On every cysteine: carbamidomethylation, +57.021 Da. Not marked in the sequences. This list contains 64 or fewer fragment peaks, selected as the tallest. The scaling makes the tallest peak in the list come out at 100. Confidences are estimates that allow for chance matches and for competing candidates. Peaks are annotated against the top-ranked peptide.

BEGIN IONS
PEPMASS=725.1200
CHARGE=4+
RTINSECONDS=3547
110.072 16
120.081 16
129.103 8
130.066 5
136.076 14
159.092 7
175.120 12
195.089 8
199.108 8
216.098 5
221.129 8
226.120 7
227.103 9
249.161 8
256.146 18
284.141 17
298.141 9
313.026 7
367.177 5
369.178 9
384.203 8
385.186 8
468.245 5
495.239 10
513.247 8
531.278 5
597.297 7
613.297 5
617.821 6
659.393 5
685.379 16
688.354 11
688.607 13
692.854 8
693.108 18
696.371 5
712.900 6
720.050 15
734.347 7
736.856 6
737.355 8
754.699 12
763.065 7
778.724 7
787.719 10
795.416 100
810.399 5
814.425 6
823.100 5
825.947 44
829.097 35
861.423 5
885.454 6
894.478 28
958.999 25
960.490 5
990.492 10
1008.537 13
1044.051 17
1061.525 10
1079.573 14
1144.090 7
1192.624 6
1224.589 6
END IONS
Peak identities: 110.07 [imm H], 120.08 [imm F], 159.09 [imm W], 175.12 [y1+], 226.12 [b3+], 495.24 [b5-H2O+], 513.25 [b5+], 692.85 [y23++++], 693.11 [y23++++ isotope], 696.37 [y17+++], 712.90 [y11++], 720.05 [y18+++], 763.07 [y19+++], 795.42 [y20+++], 825.95 [y13++], 829.10 [y21+++], 894.48 [y14++], 959.00 [y15++], 1008.54 [y16++], 1044.05 [y17++], 1079.57 [y18++], 1144.09 [y19++], 1192.62 [y20++]
Interpretation: AGPWTPEAAVEHPEAVRQLHREFLR at M+1, probable
PTMs: none
Calculated mass: 2895.4892 Da
Explained intensity: 56%
From protein: Betaine--homocysteine S-methyltransferase 1 (BHMT, Q93088)
Protein positions: 41-65
Observed mass: 2896.451 Da (M+1 peak)
Residues the ladder does not order: A1-G2, P13-E14, A15-L24

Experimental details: Organism: Homo sapiens. Proteins were subjected to digestion with trypsin. Frag. method: HCD.